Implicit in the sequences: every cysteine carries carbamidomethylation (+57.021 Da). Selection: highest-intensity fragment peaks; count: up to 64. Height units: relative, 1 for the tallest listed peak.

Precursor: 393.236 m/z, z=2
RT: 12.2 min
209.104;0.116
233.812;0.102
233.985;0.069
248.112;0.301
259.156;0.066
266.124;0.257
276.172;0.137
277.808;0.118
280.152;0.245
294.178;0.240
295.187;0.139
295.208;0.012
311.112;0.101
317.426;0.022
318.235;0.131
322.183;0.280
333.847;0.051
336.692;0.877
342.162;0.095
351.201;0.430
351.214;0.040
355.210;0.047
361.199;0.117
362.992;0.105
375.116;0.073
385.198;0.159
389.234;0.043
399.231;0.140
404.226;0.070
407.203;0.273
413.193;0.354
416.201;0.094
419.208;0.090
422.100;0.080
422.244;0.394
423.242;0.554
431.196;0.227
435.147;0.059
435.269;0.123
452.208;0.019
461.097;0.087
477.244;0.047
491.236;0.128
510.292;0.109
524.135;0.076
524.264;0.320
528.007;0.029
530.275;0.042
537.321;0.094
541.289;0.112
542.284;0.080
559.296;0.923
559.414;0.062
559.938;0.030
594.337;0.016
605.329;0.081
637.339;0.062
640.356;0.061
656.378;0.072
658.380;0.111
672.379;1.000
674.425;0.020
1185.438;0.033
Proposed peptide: LLHAGFK
Assignment confidence: probable, 95%
Formula: C38H60N10O8; Intensity explained: 47%; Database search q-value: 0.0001; Observed mass: 784.457 Da; Order not shown by the fragments: H3-A4, F6-K7
Identified fragments: 209.10 = internal-HA | 266.12 = internal-HAG | 280.15 = y5^2+ | 294.18 = y2 | 322.18 = internal-LHA | 336.69 = y6^2+ | 351.20 = y3 | 404.23 = y4-18 | 413.19 = internal-HAGF | 435.27 = b4 | 559.30 = y5 | 672.38 = y6

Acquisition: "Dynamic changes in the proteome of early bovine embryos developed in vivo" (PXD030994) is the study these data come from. This sample is of Bos taurus origin. The study follows proteome changes across preimplantation development of bovine embryos produced in vivo in superovulated, inseminated donor cows. Pools of embryos at successive stages (8-12 cell, morula, compact morula, blastocyst in these runs) were compared by label-free spectral counting, with pairwise comparisons between consecutive stages. Digestion enzyme: trypsin. The experiment used timsTOF Pro as its mass spectrometer.